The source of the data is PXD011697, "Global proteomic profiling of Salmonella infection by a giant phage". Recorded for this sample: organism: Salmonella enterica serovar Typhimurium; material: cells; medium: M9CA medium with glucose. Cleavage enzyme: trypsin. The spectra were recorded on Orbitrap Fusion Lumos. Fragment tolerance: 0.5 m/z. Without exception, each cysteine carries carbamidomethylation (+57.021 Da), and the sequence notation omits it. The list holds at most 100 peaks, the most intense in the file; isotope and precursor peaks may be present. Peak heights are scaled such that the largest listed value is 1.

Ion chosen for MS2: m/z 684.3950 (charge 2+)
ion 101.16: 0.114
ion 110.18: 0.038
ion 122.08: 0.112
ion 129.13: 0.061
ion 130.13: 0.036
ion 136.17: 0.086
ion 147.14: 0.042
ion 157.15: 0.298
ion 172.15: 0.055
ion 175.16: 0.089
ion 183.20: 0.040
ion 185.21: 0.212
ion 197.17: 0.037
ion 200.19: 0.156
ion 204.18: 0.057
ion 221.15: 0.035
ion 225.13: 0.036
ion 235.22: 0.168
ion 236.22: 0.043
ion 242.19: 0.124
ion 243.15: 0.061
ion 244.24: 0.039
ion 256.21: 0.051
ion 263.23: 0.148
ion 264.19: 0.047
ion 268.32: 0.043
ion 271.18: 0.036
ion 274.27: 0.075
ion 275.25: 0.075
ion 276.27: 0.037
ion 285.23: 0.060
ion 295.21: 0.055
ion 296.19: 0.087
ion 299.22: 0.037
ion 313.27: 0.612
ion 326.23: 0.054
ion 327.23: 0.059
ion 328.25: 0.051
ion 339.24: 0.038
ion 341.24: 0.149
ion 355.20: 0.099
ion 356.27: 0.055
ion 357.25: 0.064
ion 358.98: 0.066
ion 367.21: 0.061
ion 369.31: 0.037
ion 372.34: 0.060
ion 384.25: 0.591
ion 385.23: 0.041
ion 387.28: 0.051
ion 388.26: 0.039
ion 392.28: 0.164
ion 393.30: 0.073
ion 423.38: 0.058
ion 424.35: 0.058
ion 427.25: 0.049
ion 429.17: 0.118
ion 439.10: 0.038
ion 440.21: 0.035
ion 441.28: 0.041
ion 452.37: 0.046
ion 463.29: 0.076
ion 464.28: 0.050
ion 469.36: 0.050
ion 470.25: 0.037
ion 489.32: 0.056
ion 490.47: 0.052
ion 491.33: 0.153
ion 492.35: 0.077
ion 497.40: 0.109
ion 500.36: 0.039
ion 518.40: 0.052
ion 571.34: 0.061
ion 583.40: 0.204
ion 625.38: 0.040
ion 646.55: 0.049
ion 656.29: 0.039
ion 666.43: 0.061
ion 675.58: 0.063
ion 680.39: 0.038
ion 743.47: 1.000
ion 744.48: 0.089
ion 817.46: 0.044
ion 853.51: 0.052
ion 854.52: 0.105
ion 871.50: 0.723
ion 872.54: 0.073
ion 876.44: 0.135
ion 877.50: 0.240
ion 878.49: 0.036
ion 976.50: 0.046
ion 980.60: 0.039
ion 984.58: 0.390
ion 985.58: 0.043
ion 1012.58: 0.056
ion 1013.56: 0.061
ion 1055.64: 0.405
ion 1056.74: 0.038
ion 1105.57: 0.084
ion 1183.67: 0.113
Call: AIQAIQPQMIVR 99%
Modifications: none
Calculated monoisotopic mass: 1366.7755 Da
Precursor error: -0.0 ppm
Matched intensity: 54%
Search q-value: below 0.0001
Residues the ladder does not order: A1-I2
Peaks accounted for: [(175.16, "y1"), (274.27, "y2"), (387.28, "y3"), (518.40, "y4"), (646.55, "y5"), (743.47, "y6"), (871.50, "y7"), (984.58, "y8"), (1055.64, "y9"), (1183.67, "y10"), (185.21, "b2"), (313.27, "b3"), (384.25, "b4"), (497.40, "b5"), (625.38, "b6"), (256.21, "y2-H2O"), (369.31, "y3-H2O"), (500.36, "y4-H2O"), (853.51, "y7-H2O"), (854.52, "y7-NH3"), (295.21, "b3-H2O"), (296.19, "b3-NH3"), (367.21, "b4-NH3"), (285.23, "a3"), (469.36, "a5"), (157.15, "a2 or y1-H2O"), (385.23, "b4 isotope"), (744.48, "y6 isotope"), (872.54, "y7 isotope"), (985.58, "y8 isotope"), (1056.74, "y9 isotope")]